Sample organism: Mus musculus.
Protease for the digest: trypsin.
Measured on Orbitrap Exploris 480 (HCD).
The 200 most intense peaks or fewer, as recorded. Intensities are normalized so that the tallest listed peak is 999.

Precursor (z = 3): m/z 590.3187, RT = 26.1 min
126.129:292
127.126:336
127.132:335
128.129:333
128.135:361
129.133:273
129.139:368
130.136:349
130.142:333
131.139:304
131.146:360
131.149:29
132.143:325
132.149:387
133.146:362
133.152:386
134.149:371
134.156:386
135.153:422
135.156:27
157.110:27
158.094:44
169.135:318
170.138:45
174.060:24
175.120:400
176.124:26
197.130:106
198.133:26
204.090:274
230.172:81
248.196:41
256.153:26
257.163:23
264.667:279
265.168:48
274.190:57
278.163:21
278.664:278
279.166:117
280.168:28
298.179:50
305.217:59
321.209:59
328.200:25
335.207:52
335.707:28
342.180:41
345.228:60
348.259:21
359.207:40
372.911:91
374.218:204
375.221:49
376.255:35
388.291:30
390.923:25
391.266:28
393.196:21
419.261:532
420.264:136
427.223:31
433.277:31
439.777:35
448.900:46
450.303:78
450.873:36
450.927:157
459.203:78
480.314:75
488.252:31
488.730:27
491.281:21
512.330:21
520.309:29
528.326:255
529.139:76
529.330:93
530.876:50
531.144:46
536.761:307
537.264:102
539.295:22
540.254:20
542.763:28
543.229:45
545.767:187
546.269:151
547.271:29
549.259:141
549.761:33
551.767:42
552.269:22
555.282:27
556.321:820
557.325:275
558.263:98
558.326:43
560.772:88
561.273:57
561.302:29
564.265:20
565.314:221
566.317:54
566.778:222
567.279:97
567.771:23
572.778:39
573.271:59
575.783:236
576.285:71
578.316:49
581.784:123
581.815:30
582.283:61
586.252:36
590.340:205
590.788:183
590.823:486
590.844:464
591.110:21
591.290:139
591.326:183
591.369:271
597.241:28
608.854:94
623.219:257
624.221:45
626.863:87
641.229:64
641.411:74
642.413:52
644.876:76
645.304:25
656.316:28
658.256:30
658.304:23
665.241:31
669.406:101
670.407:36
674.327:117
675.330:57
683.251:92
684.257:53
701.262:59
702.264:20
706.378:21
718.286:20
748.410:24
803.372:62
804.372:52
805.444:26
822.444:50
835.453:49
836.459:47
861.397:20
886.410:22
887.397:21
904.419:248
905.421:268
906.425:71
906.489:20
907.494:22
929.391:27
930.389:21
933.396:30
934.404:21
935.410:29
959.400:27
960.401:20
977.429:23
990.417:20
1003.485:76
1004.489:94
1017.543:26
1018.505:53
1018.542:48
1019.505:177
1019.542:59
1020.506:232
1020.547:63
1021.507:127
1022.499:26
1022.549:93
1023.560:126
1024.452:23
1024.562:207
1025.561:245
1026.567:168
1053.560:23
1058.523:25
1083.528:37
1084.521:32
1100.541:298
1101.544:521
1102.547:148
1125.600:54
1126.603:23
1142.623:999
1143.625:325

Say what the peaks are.
175.120,y1
374.218,y3
674.327,y6
803.372,y7
904.419,y8
1003.485,y9
1100.541,y10
419.261,b1
556.321,b2
278.664,b2^2+
669.406,b3
335.207,b3^2+
157.110,y1-H2O
158.094,y1-NH3
656.316,y6-H2O
886.410,y8-H2O
887.397,y8-NH3
539.295,b2-NH3
391.266,a1
528.326,a2
641.411,a3
280.168,int. PVT-H2O
298.179,int. PVT
427.223,int. PVTE
555.282,int. PVTEQ
305.217,tag ion
126.129,reporter
127.126,reporter
127.132,reporter
128.129,reporter
128.135,reporter
129.133,reporter
129.139,reporter
130.136,reporter
130.142,reporter
131.139,reporter
131.146,reporter
131.149,reporter
132.143,reporter
132.149,reporter
133.146,reporter
133.152,reporter
134.149,reporter
134.156,reporter
135.153,reporter
135.156,reporter
176.124,y1 iso1
279.166,b2^2+ iso1
335.707,b3^2+ iso1
375.221,y3 iso1
420.264,b1 iso1
529.330,a2 iso1
557.325,b2 iso1
558.326,b2 iso2
642.413,a3 iso1
670.407,b3 iso1
675.330,y6 iso1
804.372,y7 iso1
905.421,y8 iso1
906.425,y8 iso2
1004.489,y9 iso1

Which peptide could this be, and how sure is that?
1. [TMTpro]-NHIPVTEQGDAQR (99%)
Another precursor seems to contribute: [TMTpro]-QSVSEAVR, charge 2, m/z 590.34; its peaks: y2 274.190, y3 345.228, b2 520.309, y5 561.302, b5 835.453, b6 906.489